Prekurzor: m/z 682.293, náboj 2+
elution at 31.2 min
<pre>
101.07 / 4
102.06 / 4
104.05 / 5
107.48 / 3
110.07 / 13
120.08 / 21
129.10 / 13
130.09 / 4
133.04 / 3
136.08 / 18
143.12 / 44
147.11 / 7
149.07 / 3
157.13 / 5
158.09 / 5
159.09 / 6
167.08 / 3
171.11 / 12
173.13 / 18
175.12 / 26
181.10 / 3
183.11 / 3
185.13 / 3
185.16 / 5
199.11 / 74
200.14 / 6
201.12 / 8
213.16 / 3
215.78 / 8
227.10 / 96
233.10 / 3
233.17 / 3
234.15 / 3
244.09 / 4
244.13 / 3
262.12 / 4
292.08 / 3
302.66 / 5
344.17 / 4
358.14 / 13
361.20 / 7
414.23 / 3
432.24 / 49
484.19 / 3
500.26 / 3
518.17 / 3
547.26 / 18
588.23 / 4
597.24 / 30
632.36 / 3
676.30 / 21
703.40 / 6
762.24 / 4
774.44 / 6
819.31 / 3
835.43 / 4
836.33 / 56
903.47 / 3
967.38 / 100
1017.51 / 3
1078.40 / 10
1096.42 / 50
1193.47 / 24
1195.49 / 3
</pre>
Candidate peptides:
* GLPEMC[+57.0215]EDAWR, probability 99%
Molecular formula: C57H86N16O19S2
Calculated monoisotopic mass: 1362.5697 Da
Explained intensity: 77%
Bond coverage: 9 of 10
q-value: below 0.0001
Protein's organism: Echinococcus multilocularis
Residues the ladder does not order: G1-L2
Fragment matches:
102.06,imm(E)
104.05,imm(M)
133.04,imm(C(cam))
143.12,a(2)
158.09,y(1)-NH3
159.09,imm(W)
171.11,b(2)
175.12,y(1)
199.11,internal PE-CO
227.10,internal PE
292.08,internal MC[+57.0215]
344.17,y(2)-NH3
358.14,internal PEM
361.20,y(2)
432.24,y(3)
484.19,y(7)++
518.17,internal PEMC[+57.0215]
547.26,y(4)
588.23,y(9)-H2O++
597.24,y(9)++
676.30,y(5)
762.24,internal PEMC[+57.0215]ED
819.31,y(6)-NH3
836.33,y(6)
967.38,y(7)
1078.40,y(8)-H2O
1096.42,y(8)
1193.47,y(9)

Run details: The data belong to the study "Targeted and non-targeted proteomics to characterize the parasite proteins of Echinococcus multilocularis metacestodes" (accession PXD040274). The sample was sourced from Echinococcus multilocularis. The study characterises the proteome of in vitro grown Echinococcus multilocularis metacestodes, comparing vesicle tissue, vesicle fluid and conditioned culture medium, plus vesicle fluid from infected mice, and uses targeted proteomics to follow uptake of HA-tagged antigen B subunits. Peptides were produced with trypsin as the protease. Peptide fragmentation: HCD.